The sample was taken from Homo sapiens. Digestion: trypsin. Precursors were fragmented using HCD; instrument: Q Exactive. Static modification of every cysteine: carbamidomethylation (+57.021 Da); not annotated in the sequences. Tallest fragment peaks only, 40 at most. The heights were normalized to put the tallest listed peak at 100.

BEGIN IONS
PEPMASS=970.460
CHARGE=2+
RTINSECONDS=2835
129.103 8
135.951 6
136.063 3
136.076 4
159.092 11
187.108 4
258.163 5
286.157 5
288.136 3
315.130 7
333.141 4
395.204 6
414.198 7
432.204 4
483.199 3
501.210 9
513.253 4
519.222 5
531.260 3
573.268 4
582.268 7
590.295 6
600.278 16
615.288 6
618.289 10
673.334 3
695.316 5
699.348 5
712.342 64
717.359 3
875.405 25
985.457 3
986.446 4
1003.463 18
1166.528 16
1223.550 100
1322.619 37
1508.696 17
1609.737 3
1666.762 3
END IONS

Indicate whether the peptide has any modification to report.
No reportable modification.

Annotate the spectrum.
395.204 → y3 +RGY
615.288 → y5 +GY
712.342 → y6 +P
875.405 → y7 +Y
1003.463 → y8 +Q
1166.528 → y9 +Y
1223.550 → y10 +G
1322.619 → y11 +V
1508.696 → y12 +W
1609.737 → y13 +T
1666.762 → y14 +G
187.108 → b2 +VS
618.289 → b6
717.359 → b7 +V
695.316 → y6-NH3
986.446 → y8-NH3
414.198 → b5-H2O
600.278 → b6-H2O
699.348 → b7-H2O
590.295 → a6
286.157 → int(WV)
288.136 → int(TW)
333.141 → int(SSGT)
136.076 → Y immonium
159.092 → W immonium

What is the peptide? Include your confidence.
VSSGTWVGYQYPGYRGY
Confidence: 99%

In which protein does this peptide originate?
Beta-crystallin B1 (CRYBB1, P53674), residues 188 to 204.

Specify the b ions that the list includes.
b2, b6 and b7.

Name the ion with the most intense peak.
m/z 1223.550 is y10: the last 10 residues (GYQYPGYRGY), charge 1+.

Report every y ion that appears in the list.
y3, y5, y6, y7, y8, y9, y10, y11, y12, y13 and y14.